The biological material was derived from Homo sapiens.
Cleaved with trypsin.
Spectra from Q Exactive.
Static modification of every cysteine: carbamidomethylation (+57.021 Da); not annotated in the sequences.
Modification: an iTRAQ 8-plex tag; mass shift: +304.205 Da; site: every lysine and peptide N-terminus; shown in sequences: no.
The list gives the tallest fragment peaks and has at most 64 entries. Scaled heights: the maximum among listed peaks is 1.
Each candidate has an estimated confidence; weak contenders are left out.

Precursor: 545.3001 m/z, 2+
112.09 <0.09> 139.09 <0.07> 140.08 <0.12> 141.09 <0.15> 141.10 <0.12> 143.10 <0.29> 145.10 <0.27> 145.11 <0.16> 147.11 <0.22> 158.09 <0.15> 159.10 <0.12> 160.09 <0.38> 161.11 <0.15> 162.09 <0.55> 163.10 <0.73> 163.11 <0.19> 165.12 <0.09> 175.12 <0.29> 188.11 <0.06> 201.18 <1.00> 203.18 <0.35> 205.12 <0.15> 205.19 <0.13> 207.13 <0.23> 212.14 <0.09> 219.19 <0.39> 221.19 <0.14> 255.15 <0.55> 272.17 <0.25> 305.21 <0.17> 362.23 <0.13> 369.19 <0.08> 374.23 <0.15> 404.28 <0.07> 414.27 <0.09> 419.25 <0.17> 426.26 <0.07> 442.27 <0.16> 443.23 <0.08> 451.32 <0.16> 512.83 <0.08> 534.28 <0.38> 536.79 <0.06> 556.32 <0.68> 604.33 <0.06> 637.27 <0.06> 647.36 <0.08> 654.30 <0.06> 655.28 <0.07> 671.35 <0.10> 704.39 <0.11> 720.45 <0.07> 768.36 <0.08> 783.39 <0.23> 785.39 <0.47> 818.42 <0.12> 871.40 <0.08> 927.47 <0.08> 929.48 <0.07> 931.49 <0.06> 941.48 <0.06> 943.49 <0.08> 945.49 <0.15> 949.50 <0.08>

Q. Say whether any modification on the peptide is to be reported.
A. None.

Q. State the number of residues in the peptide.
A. The peptide is 7 residues long.

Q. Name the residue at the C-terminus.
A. Arginine (R)

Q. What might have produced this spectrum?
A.
1. NDLGNPR [99%]

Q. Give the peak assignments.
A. y1 (175.12); y2 (272.17); y4 (443.23); y5 (556.32); y6 (671.35); b1 (419.25); b2 (534.28); b3 (647.36); b4 (704.39); b5 (818.42); y1-NH3 (158.09); y2-NH3 (255.15); y3-NH3 (369.19); parent-NH3++ (536.79); imm. R-NH3 (112.09); intact tag (305.21)

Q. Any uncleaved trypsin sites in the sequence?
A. Missed sites: 0.

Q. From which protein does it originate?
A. All-trans-retinol dehydrogenase [NAD(+)] ADH1B (ADH1B, P00325), residues 115 to 121 (shared; other genes: 1).

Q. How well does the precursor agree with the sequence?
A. The theoretical m/z is 545.3013, which gives an error of -2.3 ppm.